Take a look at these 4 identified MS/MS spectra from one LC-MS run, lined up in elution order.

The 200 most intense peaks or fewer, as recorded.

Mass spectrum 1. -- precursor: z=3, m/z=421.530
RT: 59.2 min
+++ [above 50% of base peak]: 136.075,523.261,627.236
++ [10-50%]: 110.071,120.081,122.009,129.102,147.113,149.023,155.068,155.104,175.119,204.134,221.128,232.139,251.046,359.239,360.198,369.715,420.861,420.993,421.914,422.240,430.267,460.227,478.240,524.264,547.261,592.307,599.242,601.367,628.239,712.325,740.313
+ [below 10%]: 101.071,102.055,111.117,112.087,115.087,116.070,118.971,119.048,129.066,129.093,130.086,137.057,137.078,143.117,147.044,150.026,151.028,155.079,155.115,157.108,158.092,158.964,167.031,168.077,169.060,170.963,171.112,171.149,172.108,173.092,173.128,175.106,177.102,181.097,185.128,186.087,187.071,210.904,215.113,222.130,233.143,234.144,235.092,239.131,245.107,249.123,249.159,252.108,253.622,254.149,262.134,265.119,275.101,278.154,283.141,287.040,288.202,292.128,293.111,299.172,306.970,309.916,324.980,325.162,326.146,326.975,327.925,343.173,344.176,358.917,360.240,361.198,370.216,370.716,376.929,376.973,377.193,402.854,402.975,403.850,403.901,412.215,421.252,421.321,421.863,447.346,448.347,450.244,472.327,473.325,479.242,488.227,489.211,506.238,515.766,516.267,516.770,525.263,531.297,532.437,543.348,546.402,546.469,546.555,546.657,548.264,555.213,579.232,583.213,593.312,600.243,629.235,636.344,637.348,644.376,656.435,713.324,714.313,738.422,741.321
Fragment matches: imm Q (101.071) | imm R-NH3 (112.087) | imm Y (136.075) | imm Y 13C (137.078) | y1-H2O+ (157.108) | y1-NH3+ (158.092) | y1+ (175.119) | int QG (186.087) | y2-NH3+ (215.113) | y2+ (232.139) | y2+ 13C (233.143) | y4-NH3++ (253.622) | y4++ (262.134) | int YQ (292.128) | y3-NH3+ (343.173) | y3-NH3+ 13C (344.176) | y3+ (360.198) | y3+ 13C (361.198) | b3+ (377.193) | a4+ (450.244) | b4-H2O+ (460.227) | b4+ (478.240) | b4+ 13C (479.242) | y4-NH3+ (506.238) | y4+ (523.261) | y4+ 13C (524.264) | y4+ 13C2 (525.263) | a5+ (599.242) | a5+ 13C (600.243) | b5+ (627.236) | b5+ 13C (628.239) | y5+ (636.344) | y5+ 13C (637.348) | a6+ (712.325) | a6+ 13C (713.324) | b6+ (740.313) | b6+ 13C (741.321)
Top hit: RYGTC[+45.9877]IYQGR
Probability: 90%
Precursor neutral mass: 1261.568 Da

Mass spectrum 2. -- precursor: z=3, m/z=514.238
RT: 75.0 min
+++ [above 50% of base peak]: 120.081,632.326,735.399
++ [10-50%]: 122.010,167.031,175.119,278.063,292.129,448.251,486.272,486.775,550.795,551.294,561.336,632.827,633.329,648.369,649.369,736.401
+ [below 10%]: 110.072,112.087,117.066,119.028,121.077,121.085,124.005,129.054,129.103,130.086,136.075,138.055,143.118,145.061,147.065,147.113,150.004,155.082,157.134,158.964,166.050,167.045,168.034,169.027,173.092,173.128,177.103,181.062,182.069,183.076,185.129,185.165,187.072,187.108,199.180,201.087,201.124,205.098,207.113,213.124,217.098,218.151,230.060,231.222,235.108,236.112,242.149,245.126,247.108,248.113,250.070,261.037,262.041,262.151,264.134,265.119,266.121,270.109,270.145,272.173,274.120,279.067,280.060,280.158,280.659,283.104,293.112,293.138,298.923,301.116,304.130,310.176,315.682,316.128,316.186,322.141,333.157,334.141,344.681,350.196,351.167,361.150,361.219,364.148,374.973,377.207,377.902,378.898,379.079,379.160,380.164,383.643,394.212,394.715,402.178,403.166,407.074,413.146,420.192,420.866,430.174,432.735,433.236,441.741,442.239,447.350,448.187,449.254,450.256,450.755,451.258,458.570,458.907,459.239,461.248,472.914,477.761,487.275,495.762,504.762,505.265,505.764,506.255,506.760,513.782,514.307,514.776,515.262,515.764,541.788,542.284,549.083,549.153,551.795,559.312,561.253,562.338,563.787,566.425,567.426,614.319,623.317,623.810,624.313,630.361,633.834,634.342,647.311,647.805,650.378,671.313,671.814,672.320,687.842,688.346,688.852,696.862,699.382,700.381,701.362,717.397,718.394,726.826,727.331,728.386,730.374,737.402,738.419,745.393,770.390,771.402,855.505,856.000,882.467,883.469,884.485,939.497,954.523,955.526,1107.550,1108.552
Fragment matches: imm R-NH3 (112.087) | a1+ (122.010) | imm Y (136.075) | y1+ (175.119) | a2+ (250.070) | b2-NH3+ (261.037) | b2-NH3+ 13C (262.041) | b2+ (278.063) | b2+ 13C (279.067) | y4++ (280.158) | y4++ 13C (280.659) | y5++ (344.681) | int YEA (364.148) | y6++ (394.212) | y6++ 13C (394.715) | y7-NH3++ (442.239) | y7++ (450.755) | y7++ 13C (451.258) | y8-NH3++ (477.761) | y8++ (486.272) | y8++ 13C (486.775) | y8++ 13C2 (487.275) | y9-H2O++ (541.788) | y9-H2O++ 13C (542.284) | y9++ (550.795) | y9++ 13C (551.294) | y9++ 13C2 (551.795) | y4+ (559.312) | y10-H2O++ (623.317) | y10-NH3++ (623.810) | y10-NH3++ 13C (624.313) | y10++ (632.326) | y10++ 13C (632.827) | y10++ 13C2 (633.329) | y10++ 13C3 (633.834) | y11-NH3++ (687.842) | y5+ (688.346) | y6-NH3+ (770.390)
Top hit: C[+45.9877]QYEALVENNRR
Probability: 90%
Precursor neutral mass: 1539.692 Da
Probably co-isolated: SGFSSISVSR (2+, m/z 513.76): b2+ (145.061) | y2+ (262.151) | b3+ (292.129) | y3+ (361.219) | b4+ (379.160) | y4+ (448.251) | y5+ (561.336) | y6+ (648.369) | y7+ (735.399) | y8+ (882.467)

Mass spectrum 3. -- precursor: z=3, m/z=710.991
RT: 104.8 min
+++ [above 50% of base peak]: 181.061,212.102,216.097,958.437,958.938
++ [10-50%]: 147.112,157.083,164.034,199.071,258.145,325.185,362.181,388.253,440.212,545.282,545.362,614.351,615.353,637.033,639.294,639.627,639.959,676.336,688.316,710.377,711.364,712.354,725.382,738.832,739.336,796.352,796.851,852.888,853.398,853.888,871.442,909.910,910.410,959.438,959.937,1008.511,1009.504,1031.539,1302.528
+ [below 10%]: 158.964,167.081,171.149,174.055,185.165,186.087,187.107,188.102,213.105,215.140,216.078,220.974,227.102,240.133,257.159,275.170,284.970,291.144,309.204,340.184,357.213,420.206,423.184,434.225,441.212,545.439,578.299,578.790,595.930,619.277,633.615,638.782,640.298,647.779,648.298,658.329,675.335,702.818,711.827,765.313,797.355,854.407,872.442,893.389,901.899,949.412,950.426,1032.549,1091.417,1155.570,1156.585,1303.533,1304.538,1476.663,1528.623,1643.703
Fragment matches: y1+ (147.112) | a2+ (188.102) | b2-NH3+ (199.071) | int PN (212.102) | int PN 13C (213.105) | b2+ (216.097) | int PE (227.102) | y2-H2O+ (257.159) | y2-NH3+ (258.145) | y2+ (275.170) | int PNL (325.185) | int PEL (340.184) | y3+ (388.253) | int PNLD (440.212) | int PNLD 13C (441.212) | y9++ (578.299) | y5+ (614.351) | y5+ 13C (615.353) | y16+++ (639.294) | y16+++ 13C (639.627) | y16+++ 13C2 (639.959) | y16+++ 13C3 (640.298) | y11++ (688.316) | y6-NH3+ (725.382) | y12++ (738.832) | b7-NH3+ (739.336) | y13++ (796.352) | y13++ 13C (796.851) | y13++ 13C2 (797.355) | y14++ (852.888) | y7+ (871.442) | y7+ 13C (872.442) | y15++ (909.910) | y15++ 13C (910.410) | y16++ (958.437) | y16++ 13C (958.938) | y16++ 13C2 (959.438) | y16++ 13C3 (959.937) | y8+ (1008.511) | y9+ (1155.570) | y12+ (1476.663)
Top hit: SQPNLDTC[+45.9877]AFHEQPELQK
Probability: 90%
Precursor neutral mass: 2129.951 Da

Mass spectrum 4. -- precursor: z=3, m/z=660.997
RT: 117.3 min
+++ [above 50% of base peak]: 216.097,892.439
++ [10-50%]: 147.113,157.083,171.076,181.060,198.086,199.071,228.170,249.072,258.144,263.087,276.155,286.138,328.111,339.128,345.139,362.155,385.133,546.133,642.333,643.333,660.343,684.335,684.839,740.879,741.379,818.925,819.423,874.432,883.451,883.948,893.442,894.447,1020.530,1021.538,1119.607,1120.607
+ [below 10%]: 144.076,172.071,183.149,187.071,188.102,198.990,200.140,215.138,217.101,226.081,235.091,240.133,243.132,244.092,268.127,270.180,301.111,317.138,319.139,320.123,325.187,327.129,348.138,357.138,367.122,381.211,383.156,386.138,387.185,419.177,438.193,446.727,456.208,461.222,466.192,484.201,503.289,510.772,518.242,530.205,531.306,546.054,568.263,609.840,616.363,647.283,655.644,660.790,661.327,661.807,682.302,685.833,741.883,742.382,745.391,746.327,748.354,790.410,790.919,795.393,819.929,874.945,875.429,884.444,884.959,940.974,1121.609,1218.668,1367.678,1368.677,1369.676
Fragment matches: y1+ (147.113) | int EG (187.071) | a2+ (188.102) | b2-H2O+ (198.086) | b2-NH3+ (199.071) | b2+ (216.097) | b2+ 13C (217.101) | int NE-H2O (226.081) | int VK (228.170) | int LC[+45.9877]-CO (235.091) | int NE (244.092) | int C[+45.9877]V (249.072) | y2-H2O+ (258.144) | int LC[+45.9877] (263.087) | int EGV-H2O (268.127) | int GVL (270.180) | y2+ (276.155) | int EGV (286.138) | int NEG (301.111) | int PLN (325.187) | b3-H2O+ (327.129) | b3-NH3+ (328.111) | b3+ (345.139) | int C[+45.9877]VV (348.138) | int VLC[+45.9877] (362.155) | b4-NH3+ (385.133) | b4-NH3+ 13C (386.138) | y3-H2O+ (387.185) | int GVLC[+45.9877] (419.177) | y7++ (446.727) | int VLC[+45.9877]V (461.222) | b5-NH3+ (484.201) | y8++ (510.772) | y4+ (568.263) | y10++ (609.840) | y5+ (682.302) | y11++ (684.335) | y11++ 13C (684.839) | y12++ (740.879) | y12++ 13C (741.379) | y12++ 13C2 (741.883) | y12++ 13C3 (742.382) | y13++ (790.410) | y13++ 13C (790.919) | y6+ (795.393) | y14++ (818.925) | y14++ 13C (819.423) | y14++ 13C2 (819.929) | y7-H2O+ (874.432) | y15-NH3++ (874.945) | y7-H2O+ 13C (875.429) | y15++ (883.451) | y15++ 13C (883.948) | y15++ 13C2 (884.444) | y7+ (892.439) | y7+ 13C (893.442) | y7+ 13C2 (894.447) | y8+ (1020.530) | y8+ 13C (1021.538) | y9+ (1119.607) | y9+ 13C (1120.607) | y9+ 13C2 (1121.609) | y10+ (1218.668) | y11+ (1367.678) | y11+ 13C (1368.677) | y11+ 13C2 (1369.676)
Top hit: TNEGVLC[+45.9877]VVKPLNYEEK
Probability: 90%
Precursor neutral mass: 1979.969 Da

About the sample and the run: The sample was digested using trypsin. The peptide ions were fragmented by HCD; the mass spectrometer was Q Exactive.